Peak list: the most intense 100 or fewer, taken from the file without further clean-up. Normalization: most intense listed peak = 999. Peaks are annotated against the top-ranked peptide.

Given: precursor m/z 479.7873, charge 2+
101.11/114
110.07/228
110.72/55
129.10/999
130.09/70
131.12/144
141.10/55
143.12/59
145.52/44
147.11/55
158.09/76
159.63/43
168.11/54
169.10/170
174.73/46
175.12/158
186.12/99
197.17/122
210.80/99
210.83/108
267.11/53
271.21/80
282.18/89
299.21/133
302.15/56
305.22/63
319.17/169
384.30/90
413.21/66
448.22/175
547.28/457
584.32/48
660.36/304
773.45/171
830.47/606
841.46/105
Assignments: y8 830.47 | y5 547.28 | y6 660.36 | y4 448.22 | y7 773.45 | b2-NH3 169.10 | y3 319.17 | y1 175.12 | b3 299.21 | a1 101.11 | b2 186.12 | b3-NH3 282.18 | a3 271.21 | y1-NH3 158.09 | y3-NH3 302.15 | b2-H2O 168.11
Peptide call: KGLIVESGR, probability 0.99
Modified residues: none; Monoisotopic mass: 957.5607 Da; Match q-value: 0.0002; From protein: Transcription termination/antitermination protein NusA (nusA, Q0K9B8); Protein positions: 151-159; Order not shown by the fragments: S7-G8

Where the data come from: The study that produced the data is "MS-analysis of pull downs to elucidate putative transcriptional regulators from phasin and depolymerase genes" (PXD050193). In terms of species, the sample is from Cupriavidus necator H16. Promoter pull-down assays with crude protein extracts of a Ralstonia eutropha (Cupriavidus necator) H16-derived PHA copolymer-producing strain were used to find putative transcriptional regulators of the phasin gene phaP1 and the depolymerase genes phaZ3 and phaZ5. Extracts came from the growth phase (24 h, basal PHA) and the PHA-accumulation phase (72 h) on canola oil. Experimental condition: strain: Re2058/pCB113 (derived from H16); material: promoter pull-down eluate from crude protein extract; medium: mineral salts medium with canola oil and urea; treatment: promoter DNA pull-down. Digest: trypsin. Acquisition was done on Q Exactive HF. These are deconvoluted peaks, so an ion of higher charge, the precursor included, can appear at its 1+ m/z.